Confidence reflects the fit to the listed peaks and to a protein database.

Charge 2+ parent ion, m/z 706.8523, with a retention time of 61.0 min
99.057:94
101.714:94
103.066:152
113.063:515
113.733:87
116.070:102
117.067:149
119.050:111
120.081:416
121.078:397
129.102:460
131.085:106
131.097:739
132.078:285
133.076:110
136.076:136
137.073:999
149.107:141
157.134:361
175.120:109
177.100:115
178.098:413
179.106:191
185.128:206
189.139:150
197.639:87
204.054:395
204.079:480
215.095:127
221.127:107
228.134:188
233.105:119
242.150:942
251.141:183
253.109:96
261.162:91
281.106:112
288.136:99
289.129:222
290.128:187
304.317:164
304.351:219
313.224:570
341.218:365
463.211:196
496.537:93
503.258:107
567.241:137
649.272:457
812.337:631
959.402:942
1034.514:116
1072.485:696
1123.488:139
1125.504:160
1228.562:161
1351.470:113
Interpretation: LAGVIFYGEGC[+57.0215]AR 0.99
Modified residues: carbamidomethylation on C11 | Chemical formula: C63H97N17O18S | Precursor error: -1.3 ppm | Explained intensity: 41% | Cleavages seen: 8 of 12 | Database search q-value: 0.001 | Source protein: trypsin (A0A1S4HDP3) | Location: 222-234 | Species: Anopheles gambiae | Observed mass: 1411.690 Da | Residues whose order the peaks leave open: L1-A2, G8-E9, G10-A12
Peak labels:
ion	m/z
immonium F	120.081
immonium Y	136.076
a2	157.134
y1	175.120
b2	185.128
internal-AGV	228.134
b3	242.150
a4	313.224
b4	341.218
y4	463.211
y6	649.272
y7	812.337
y8	959.402
y9	1072.485

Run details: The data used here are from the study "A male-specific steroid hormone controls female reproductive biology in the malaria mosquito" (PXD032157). The sample was obtained from Anopheles gambiae str. PEST. Conditions of this sample: material: female atrium (lower reproductive tract); treatment: mated to unlabelled male; time: 24 hours post-mating; extract: pellet (insoluble fraction). The proteins had been digested by trypsin. Acquisition details: instrument Q Exactive HF, fragmentation HCD.